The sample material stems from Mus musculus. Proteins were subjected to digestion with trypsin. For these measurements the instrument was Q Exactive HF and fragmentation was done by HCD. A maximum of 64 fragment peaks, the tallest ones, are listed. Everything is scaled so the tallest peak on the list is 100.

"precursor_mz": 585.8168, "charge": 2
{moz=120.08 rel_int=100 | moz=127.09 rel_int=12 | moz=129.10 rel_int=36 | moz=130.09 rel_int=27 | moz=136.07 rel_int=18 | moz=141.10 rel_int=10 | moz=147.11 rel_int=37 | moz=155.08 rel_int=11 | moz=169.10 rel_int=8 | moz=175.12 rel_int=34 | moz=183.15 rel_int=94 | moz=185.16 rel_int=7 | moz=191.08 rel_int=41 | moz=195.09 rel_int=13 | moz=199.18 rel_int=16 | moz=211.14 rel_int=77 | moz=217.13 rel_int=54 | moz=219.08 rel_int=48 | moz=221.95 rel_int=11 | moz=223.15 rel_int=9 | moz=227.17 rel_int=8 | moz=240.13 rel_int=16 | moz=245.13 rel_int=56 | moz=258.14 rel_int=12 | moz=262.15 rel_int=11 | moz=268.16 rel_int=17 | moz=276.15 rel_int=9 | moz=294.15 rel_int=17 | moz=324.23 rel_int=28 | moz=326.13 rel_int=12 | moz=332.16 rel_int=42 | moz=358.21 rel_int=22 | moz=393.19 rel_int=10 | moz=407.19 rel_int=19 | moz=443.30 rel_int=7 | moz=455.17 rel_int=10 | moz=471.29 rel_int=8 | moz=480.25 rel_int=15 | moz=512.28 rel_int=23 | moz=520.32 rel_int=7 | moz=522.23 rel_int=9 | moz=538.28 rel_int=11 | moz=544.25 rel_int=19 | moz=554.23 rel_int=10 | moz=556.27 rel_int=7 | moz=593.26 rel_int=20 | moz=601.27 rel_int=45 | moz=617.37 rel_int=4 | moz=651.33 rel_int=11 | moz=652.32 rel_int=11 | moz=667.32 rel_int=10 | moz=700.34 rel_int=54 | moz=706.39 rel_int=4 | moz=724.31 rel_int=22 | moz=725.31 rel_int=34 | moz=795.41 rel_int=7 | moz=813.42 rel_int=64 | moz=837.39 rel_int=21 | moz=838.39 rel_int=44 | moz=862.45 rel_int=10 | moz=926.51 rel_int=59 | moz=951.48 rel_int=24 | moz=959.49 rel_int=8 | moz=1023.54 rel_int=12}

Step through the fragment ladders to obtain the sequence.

Precursor at m/z 585.8168 and 2+, hence neutral mass 1169.619 Da.

y series (read from the C-terminus; start 19.018, water plus a proton):
y1 147.11: +128.09 = K
y2 276.15: +129.04 = E
y4 544.25: +268.10 = a gap, perhaps H + M
y5 601.27: +57.02 = G
y6 700.34: +99.07 = V
y7 813.42: +113.08 = L/I
y8 926.51: +113.09 = L/I
Delta (MH+ - last y): 244.12 = a gap, perhaps F + P, or L/I + M

b series, N-terminal end first, starting from the mass of a proton (1.007):
b2 245.13: +244.12 = a gap, perhaps F + P, or L/I + M
b3 358.21: +113.08 = L/I
b4 471.29: +113.08 = L/I

The steps fix (244.12 Da)LLVG(268.10 Da)EK, where a mass stands for residues that they leave open. L = Leu or Ile.

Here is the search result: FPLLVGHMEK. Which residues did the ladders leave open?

- FP: calculated 244.121, observed 244.12
- HM: calculated 268.099, observed 268.10
Whole peptide: calculated 1169.627 Da, measured 1169.619.

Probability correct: 99%
Peak labels:
imm F 120.08
y1-H2O 129.10
y1-NH3 130.09
y1 147.11
int(PL-CO) 183.15
int(GH) 195.09
int(LL-CO) 199.18
int(PL) 211.14
a2 217.13
int(LL) 227.17
b2 245.13
y2-H2O 258.14
y2 276.15
int(VGH) 294.15
int(PLL) 324.23
int(GHM) 326.13
b3 358.21
a4 443.30
int(GHME) 455.17
b4 471.29
y9^2 512.28
y4 544.25
y5 601.27
int(PLLVGH) 617.37
y6 700.34
y7-H2O 795.41
y7 813.42
y8 926.51